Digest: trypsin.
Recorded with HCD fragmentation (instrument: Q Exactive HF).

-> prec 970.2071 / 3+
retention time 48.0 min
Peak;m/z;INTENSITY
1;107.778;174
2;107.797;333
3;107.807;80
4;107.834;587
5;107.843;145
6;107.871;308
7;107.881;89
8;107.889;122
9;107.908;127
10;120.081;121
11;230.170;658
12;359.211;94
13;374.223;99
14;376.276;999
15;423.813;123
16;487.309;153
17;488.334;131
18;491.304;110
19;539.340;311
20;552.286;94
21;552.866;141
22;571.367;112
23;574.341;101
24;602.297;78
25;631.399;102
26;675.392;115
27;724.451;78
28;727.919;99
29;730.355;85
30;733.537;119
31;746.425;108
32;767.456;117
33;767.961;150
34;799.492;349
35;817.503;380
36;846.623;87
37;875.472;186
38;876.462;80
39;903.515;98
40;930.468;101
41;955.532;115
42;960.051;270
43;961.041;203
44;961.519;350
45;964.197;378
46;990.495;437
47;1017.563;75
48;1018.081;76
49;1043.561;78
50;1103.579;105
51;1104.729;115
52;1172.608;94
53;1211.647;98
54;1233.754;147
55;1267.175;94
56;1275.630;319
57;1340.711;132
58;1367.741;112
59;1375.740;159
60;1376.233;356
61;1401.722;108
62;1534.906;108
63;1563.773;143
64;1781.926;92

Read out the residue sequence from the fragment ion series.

The precursor has m/z 970.2071 and charge 3+, which gives a neutral mass of 2907.599 Da.

y-ion series, C-terminus onward, starting at 19.018 (water plus a proton):
y1 376.276: +357.258 = K(+229.16)
y2 733.537: +357.261 = K(+229.16)
y3 846.623: +113.086 = L/I
y? 1233.754: +387.131 = a gap that this step does not resolve
y? 1534.906: +301.152 = a gap that this step does not resolve
Intact peptide (MH+) less the final y ion: 1373.70 = a gap that this step does not resolve

Reading from the N-terminal end, the b series starts at a proton (1.007):
b2 374.223: +373.216 = perhaps G + S, after taking off the terminal +229.16 (order unknown)
b3 487.309: +113.086 = L/I
b4 574.341: +87.032 = S
b5 675.392: +101.051 = T
b6 746.425: +71.033 = A
b7 875.472: +129.047 = E
b8 990.495: +115.023 = D
b9 1103.579: +113.084 = L/I
b11 1275.630: +172.051 = perhaps D + G (order unknown)

b 1275.630 plus y 1534.906 differs from the neutral mass plus two protons by 99.08 = V

Reading, N- to C-terminus: [gap 373.216]LSTAEDL[gap 172.051]V[gap 301.152][gap 387.131]LK(tmt)K(tmt) (unresolved stretches are given as masses). L is written for L/I.

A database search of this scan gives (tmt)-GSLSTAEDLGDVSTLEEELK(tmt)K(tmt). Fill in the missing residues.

373.216: (tmt)-GS, 373.216 by calculation
172.051: GD, 172.048 by calculation
301.152: STL, 301.164 by calculation
387.131: EEE, 387.128 by calculation
Total: 2907.590 Da calculated, 2907.599 Da from the precursor.

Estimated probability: 99%
Annotated peaks: cleaved tag (230.17); b2+ (374.22); y1+ (376.28); y3++ (423.81); b3+ (487.31); y4++ (488.33); y5++ (552.87); b4+ (574.34); b5+ (675.39); y8++ (724.45); y2+ (733.54); b6+ (746.43); y9++ (767.96); y10++ (817.50); y3+ (846.62); b7+ (875.47); y12++ (903.52); y13++ (960.05); p-H2O+++ (964.20); b8+ (990.50); y14++ (1017.56); b9+ (1103.58); y18++ (1211.65); y6+ (1233.75); b20++ (1267.18); b11+ (1275.63); y9+ (1534.91)